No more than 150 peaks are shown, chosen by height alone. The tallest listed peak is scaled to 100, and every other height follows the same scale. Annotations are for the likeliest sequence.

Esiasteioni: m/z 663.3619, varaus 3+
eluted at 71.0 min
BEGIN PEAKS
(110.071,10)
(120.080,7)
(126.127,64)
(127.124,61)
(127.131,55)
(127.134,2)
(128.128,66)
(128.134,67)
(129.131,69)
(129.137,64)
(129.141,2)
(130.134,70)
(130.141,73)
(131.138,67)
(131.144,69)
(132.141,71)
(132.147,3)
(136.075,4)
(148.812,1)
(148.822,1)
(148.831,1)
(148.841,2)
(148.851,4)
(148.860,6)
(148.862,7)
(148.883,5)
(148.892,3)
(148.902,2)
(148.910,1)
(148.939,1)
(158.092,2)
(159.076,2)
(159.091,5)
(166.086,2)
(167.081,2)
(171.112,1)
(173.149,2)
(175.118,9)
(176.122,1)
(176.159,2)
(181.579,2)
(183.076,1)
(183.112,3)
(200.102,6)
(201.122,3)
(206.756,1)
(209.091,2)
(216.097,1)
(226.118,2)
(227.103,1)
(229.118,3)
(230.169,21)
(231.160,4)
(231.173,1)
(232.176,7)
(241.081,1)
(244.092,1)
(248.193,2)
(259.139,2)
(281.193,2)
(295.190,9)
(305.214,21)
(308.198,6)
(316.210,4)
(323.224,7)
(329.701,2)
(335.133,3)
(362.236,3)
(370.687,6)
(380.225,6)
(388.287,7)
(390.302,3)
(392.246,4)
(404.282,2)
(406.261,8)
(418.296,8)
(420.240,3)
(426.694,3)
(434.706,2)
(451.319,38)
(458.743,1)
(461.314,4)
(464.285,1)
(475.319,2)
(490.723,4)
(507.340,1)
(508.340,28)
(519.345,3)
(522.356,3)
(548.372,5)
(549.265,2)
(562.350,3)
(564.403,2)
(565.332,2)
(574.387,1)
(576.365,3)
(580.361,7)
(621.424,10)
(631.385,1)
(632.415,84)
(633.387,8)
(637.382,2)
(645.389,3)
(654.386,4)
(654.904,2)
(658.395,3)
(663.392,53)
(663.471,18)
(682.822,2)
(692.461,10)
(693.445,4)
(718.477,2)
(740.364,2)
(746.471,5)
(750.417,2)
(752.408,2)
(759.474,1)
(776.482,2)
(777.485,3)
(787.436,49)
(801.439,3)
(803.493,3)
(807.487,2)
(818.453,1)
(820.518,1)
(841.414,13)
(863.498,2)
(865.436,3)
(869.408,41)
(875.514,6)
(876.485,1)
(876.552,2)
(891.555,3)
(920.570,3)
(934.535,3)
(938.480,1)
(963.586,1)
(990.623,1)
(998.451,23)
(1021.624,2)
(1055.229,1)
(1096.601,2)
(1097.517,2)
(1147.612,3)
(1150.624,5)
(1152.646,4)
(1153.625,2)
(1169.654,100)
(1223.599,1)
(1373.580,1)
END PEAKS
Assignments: y1 451.319; y2 508.340; y3 621.424; y4 692.461; y5 820.518; y6 891.555; y7 990.623; b1 461.314; b1(2+) 231.160; b2(2+) 295.190; b3 740.364; b3(2+) 370.687; b4 869.408; b5 998.451; b6 1097.517; b6(2+) 549.265; y5-17 803.493; b4-17(2+) 426.694; b5-18(2+) 490.723; a4 841.414; intact tag 305.214; reporter 126.127; reporter 127.124; reporter 127.131; reporter 127.134; reporter 128.128; reporter 128.134; reporter 129.131; reporter 129.137; reporter 129.141; reporter 130.134; reporter 130.141; reporter 131.138; reporter 131.144; reporter 132.141; reporter 132.147
Proposed peptide: (+304.21)-RQC(+47.98)EEVAQALGK(+304.21)
Confidence: 90%
PTMs: a TMTpro tag on the N-terminus, trioxidation on C3 and a TMTpro tag on K12
Elemental formula: C70[13C]14H144N20[15N]4O28S
Precursor mass error: -0.8 ppm
Share of listed intensity explained: 61%
Cleavages seen: 11 of 11
Source protein: Galactokinase (Galk1, Q9R0N0)
Location: 241-252
Organism: Mus musculus
Measured neutral mass: 1987.064 Da

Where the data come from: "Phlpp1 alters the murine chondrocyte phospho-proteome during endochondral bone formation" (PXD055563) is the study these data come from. In terms of species, the sample is from Mus musculus. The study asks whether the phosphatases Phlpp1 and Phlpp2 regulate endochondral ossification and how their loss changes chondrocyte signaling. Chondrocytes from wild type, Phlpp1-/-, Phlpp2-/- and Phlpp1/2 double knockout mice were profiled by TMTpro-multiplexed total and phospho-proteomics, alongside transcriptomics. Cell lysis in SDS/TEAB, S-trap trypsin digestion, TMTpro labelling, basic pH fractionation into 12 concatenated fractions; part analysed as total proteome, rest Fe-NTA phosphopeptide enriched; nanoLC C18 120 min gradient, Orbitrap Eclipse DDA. Conditions of this sample: material: chondrocytes; extract: total protein (unenriched); fraction: 11. The digestion used trypsin.